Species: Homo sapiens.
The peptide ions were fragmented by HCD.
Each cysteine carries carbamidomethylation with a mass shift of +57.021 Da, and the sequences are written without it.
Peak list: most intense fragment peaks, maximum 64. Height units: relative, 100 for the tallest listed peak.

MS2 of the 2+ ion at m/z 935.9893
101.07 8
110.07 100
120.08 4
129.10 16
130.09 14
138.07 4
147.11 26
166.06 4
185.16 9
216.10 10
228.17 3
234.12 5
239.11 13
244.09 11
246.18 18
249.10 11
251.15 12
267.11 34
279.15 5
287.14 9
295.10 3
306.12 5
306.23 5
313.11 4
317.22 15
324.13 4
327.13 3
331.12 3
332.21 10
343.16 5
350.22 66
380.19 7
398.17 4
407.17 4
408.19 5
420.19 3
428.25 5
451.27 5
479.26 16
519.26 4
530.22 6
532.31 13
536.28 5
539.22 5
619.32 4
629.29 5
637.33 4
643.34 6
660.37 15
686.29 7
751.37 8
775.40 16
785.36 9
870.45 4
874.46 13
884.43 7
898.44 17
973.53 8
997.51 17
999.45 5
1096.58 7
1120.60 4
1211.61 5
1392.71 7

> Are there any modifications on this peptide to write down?
None to report.

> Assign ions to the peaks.
101.07 is imm(Q); 110.07 is imm(H); 120.08 is imm(F); 129.10 is y1-H2O; 130.09 is y1-NH3; 147.11 is y1; 185.16 is a2; 216.10 is int TN; 228.17 is y2-H2O; 239.11 is int HE-CO; 244.09 is int DQ; 246.18 is y2; 249.10 is int HE-H2O; 251.15 is int LH; 267.11 is int HE; 287.14 is int SQA; 306.12 is int HEG-H2O; 313.11 is int DQS-H2O; 317.22 is y3; 324.13 is int HEG; 331.12 is int DQS; 332.21 is b3-H2O; 343.16 is int VDQ; 350.22 is b3; 380.19 is int LHE; 420.19 is int GTNF; 428.25 is y4-NH3; 451.27 is a4; 479.26 is b4; 532.31 is y5; 536.28 is b5; 619.32 is b6-H2O; 637.33 is b6; 643.34 is y6-NH3; 660.37 is y6; 751.37 is b7; 775.40 is y7; 870.45 is a8; 874.46 is y8; 898.44 is b8; 973.53 is y9; 997.51 is b9; 1096.58 is b10; 1120.60 is y10; 1211.61 is b11; 1392.71 is y13

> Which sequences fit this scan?
VLHEGTNFVVDQSQAVK
Confidence: 99%

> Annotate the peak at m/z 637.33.
It is b6 at m/z 637.33: the first 6 residues (VLHEGT), charge 1+.

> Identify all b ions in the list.
b3, b4, b5, b6, b7, b8, b9, b10 and b11.

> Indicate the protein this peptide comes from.
Scaffold protein ILK (ILK, Q13418), residues 280 to 296.